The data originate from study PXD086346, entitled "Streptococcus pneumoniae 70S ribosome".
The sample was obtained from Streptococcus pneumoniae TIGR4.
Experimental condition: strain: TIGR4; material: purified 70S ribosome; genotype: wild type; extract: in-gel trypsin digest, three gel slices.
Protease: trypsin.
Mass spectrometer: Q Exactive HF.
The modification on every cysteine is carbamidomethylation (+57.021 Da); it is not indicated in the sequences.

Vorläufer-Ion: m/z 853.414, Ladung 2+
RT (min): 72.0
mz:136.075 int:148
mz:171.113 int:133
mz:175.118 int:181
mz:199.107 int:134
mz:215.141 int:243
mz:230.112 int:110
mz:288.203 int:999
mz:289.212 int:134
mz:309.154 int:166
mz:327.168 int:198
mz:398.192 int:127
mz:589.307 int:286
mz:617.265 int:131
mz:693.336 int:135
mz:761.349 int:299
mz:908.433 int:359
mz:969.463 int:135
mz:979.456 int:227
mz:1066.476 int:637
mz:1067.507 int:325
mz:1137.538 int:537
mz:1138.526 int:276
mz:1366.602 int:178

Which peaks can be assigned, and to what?
171.113 = int. PT-CO; 175.118 = y1; 199.107 = int. PT; 215.141 = a2; 230.112 = int. TQ; 288.203 = y2; 589.307 = y4; 761.349 = y6; 908.433 = y7; 979.456 = y8; 1066.476 = y9; 1137.538 = y10

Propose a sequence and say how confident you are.
LEPTQASAFGDWDLR
Certainty: near certain, 99%

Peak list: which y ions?
y1, y2, y4, y6, y7, y8, y9 and y10.

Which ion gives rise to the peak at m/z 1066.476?
m/z 1066.476 corresponds to y9, i.e. the last 9 residues (SAFGDWDLR), charge 1+.

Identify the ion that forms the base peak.
The ion y2 gives the peak at m/z 288.203; it corresponds to the last 2 residues (LR), charge 1+.

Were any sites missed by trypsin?
Zero missed sites.